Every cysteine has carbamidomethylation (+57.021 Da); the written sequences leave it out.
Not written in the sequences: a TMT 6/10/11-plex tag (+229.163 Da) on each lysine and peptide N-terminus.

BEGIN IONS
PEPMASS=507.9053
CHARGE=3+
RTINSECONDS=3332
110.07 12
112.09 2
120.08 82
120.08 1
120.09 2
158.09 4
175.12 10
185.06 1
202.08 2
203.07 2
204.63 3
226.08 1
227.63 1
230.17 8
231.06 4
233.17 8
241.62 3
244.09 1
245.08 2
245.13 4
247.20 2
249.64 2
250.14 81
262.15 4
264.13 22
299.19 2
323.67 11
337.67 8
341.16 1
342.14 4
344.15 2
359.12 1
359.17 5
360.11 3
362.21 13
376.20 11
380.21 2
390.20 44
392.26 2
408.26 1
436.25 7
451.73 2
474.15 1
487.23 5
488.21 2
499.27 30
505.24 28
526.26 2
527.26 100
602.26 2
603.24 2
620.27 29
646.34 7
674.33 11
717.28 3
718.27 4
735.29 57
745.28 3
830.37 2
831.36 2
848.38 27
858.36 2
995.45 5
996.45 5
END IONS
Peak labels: 175.12 [y(1)] | 262.15 [y(2)] | 376.20 [y(3)] | 505.24 [y(4)] | 620.27 [y(5)] | 735.29 [y(6)] | 848.38 [y(7)] | 995.45 [y(8)] | 390.20 [b(1)] | 527.26 [b(2)] | 264.13 [b(2)(2+)] | 674.33 [b(3)] | 337.67 [b(3)(2+)] | 451.73 [b(5)(2+)] | 158.09 [y(1)-NH3] | 245.13 [y(2)-NH3] | 359.17 [y(3)-NH3] | 487.23 [y(4)-H2O] | 488.21 [y(4)-NH3] | 602.26 [y(5)-H2O] | 603.24 [y(5)-NH3] | 717.28 [y(6)-H2O] | 718.27 [y(6)-NH3] | 830.37 [y(7)-H2O] | 362.21 [a(1)] | 499.27 [a(2)] | 646.34 [a(3)] | 202.08 [internal NS] | 203.07 [internal DD-CO] | 226.08 [internal EN-H2O] | 231.06 [internal DD] | 244.09 [internal EN] | 245.08 [internal DE] | 344.15 [internal IDD] | 359.12 [internal DEN] | 360.11 [internal DDE] | 474.15 [internal DDEN] | 110.07 [imm(H)] | 112.09 [imm(R-NH3)] | 120.08 [imm(F)] | 230.17 [intact tag] | 996.45 [y(8) iso1]
Potential peptides:
- CHFIDDENSR: 99%
Modified residues: only the fixed ones
Formula: C60[13C]4H97N18[15N]O22S
Mass error: +3.9 ppm
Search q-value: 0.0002
Precursor neutral mass: 1520.694 Da

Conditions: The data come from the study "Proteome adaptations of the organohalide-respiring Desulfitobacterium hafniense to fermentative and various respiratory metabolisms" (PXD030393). Organism(s): Desulfitobacterium hafniense DCB-2. Conditions of this sample: strain: DCB-2; material: cells; extract: OFF-Gel peptide fraction; fraction: 02. Digest: trypsin. Instrument: Orbitrap Fusion Lumos; fragmentation: HCD.